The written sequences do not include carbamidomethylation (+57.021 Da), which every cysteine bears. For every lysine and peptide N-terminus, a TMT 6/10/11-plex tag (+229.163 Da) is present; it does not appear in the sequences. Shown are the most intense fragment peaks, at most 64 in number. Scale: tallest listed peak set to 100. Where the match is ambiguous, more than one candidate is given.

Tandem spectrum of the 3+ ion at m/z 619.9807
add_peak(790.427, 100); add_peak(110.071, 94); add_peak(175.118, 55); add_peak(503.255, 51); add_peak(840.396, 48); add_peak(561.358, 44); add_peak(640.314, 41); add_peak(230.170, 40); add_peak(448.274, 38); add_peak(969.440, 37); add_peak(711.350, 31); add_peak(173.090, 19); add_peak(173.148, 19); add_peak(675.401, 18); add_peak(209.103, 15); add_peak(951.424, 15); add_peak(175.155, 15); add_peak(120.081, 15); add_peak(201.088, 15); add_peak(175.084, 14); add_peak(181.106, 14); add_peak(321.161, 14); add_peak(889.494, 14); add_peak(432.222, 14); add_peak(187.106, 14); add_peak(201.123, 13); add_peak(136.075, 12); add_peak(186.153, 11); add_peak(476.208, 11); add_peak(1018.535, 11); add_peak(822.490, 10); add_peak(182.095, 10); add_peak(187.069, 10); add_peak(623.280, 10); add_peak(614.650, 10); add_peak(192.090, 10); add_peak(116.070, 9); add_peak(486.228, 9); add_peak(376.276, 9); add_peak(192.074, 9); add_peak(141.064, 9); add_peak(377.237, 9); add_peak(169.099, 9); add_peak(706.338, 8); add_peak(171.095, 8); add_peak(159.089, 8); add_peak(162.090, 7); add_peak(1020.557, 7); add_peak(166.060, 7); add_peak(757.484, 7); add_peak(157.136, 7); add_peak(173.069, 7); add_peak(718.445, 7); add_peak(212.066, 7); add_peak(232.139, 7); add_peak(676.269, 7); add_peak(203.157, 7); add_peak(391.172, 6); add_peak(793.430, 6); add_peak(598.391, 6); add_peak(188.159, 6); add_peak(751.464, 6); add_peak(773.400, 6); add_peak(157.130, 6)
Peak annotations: 175.118 [y1+ +R], 432.222 [y3+ +EQ], 503.255 [y4+ +A], 640.314 [y5+ +H], 711.350 [y6+ +A], 840.396 [y7+ +E], 969.440 [y8+ +E], 377.237 [b1+ +F], 448.274 [b2+ +A], 561.358 [b3+ +L], 675.401 [b4+ +N], 790.427 [b5+ +D], 889.494 [b6+ +V], 1018.535 [b7+ +E], 486.228 [y4-NH3+], 951.424 [y8-H2O+], 773.400 [b5-NH3+], 173.090 [internal EA-CO], 181.106 [internal AH-CO], 201.088 [internal EA], 209.103 [internal AH], 110.071 [imm. H], 120.081 [imm. F], 230.170 [tag ion]
Leading candidate: FALNDVEEAHAEQR [0.99]
Monoisotopic mass: 1856.9220 Da
Error: -0.9 ppm
Bonds covered: 12 of 13
Precursor neutral mass: 1856.920 Da
Order taken from the database: E12-Q13

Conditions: EVs isolated from culture medium; proteins extracted with an exosome protein kit, reduced with DTT, alkylated with iodoacetamide, trypsin digested, C18 desalted, TMT labelled, HPLC fractionated, LC-MS/MS, MaxQuant. The digest was prepared with trypsin.